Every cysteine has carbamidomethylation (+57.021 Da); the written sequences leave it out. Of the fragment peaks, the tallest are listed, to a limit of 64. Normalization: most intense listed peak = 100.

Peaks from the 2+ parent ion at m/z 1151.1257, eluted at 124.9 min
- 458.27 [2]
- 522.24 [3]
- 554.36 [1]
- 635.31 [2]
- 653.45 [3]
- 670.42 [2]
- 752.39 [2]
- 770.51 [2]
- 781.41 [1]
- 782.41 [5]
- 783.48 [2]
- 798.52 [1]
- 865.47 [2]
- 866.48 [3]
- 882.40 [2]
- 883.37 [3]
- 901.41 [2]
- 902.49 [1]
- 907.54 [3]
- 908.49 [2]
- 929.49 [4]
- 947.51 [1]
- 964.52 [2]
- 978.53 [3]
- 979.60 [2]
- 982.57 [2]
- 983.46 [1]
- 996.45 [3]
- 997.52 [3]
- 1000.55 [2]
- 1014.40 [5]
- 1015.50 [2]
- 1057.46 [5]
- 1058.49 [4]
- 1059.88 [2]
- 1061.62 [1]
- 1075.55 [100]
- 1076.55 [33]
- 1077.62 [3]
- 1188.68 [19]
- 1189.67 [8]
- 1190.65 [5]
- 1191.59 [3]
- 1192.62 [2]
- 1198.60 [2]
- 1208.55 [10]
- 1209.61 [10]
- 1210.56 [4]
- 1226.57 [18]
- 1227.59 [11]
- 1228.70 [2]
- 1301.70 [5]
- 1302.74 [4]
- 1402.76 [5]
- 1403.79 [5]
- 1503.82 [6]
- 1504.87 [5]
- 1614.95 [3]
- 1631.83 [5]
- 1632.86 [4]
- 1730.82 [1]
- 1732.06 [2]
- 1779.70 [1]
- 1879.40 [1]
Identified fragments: {"y11": 1075.55, "y11 isotope": 1076.55, "y12": 1188.68, "b11": 1226.57, "b11 isotope": 1227.59, "b11-NH3": 1209.61, "b11-H2O": 1208.55, "y12 isotope": 1189.67, "y15": 1503.82, "y15 isotope": 1504.87, "y13": 1301.70, "y14": 1402.76, "y11-H2O": 1057.46, "y16": 1631.83, "y14 isotope": 1403.79, "b11-NH3 isotope": 1210.56, "y16 isotope": 1632.86, "y13 isotope": 1302.74, "y9": 907.54, "y17++": 866.48, "y16-NH3": 1614.95, "y10": 978.53, "y4": 522.24, "y5": 635.31, "y9 isotope": 908.49, "b8-NH3": 882.40}
Interpretation: LVN[+0.9840]ENVQTTLIPAGGSAIVEFK [70%] or LVNEN[+0.9840]VQTTLIPAGGSAIVEFK [20%]
The doubt is over which residue is modified.
Protein match: Copper-containing nitrite reductase (B9G79_06270, A0A1Z3N6X4) | Position in protein: 271-292 | Neutral mass: 2300.237 Da

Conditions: Conditions of this sample: organism: Bdellovibrio bacteriovorus; material: cells; extract: sucrose gradient top fraction (soluble cytosolic proteins); method: LTQ Orbitrap Velos, CID, 120 min stepped gradient. Digestion protease: trypsin. Fragment ions were generated by CID. Low-resolution MS/MS; allow 0.5 m/z on fragment masses.